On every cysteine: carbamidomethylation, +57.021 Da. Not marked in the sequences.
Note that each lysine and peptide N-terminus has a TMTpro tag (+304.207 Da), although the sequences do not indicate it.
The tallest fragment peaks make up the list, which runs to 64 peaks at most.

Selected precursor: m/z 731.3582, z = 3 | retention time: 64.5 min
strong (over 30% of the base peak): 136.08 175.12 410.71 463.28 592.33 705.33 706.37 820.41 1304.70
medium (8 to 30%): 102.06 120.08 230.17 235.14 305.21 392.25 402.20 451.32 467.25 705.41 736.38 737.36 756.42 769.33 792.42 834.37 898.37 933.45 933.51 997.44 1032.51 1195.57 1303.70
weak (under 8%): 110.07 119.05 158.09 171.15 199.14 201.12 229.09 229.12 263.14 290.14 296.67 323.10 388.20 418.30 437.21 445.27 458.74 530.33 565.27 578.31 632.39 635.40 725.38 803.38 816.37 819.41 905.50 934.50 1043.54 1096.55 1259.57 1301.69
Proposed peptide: SAENNLYVVEGM(+15.99)QFDR
How sure: 99%
Chemical formula: C88[13C]7H147N23[15N]2O32S
Monoisotopic mass: 2191.0540 Da
Precursor mass error: -0.6 ppm
Matched intensity: 66%
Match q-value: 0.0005
Precursor neutral mass: 2191.053 Da
Residues the ladder does not order: G11-M12
Peak identities: 820.41 (b5) | 136.08 (imm. Y) | 175.12 (y1) | 706.37 (b4) | 592.33 (b3) | 705.33 (y6-CH4SO) | 463.28 (b2) | 1032.51 (y9-CH4SO) | 1195.57 (y10-CH4SO) | 834.37 (y7-CH4SO) | 997.44 (y8) | 769.33 (y6) | 898.37 (y7) | 392.25 (b1) | 120.08 (imm. F) | 102.06 (imm. E) | 235.14 (internal-YV-CO) | 305.21 (tag ion) | 792.42 (a5) | 803.38 (b5-NH3) | 1096.55 (b7) | 229.09 (internal-NN) | 158.09 (y1-NH3) | 565.27 (y4) | 201.12 (internal-VE-CO) | 290.14 (y2) | 1259.57 (y10) | 229.12 (internal-VE) | 171.15 (internal-VV-CO) | 263.14 (internal-YV) | 437.21 (y3) | 445.27 (b2-H2O) | 199.14 (internal-VV)

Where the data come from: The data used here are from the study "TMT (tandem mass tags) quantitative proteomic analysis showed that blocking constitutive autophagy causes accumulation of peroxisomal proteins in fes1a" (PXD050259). Material from Arabidopsis thaliana was analysed. The sample: material: seedlings; medium: MS solid medium. Digested with trypsin. Run on Q Exactive HF, fragmented with HCD.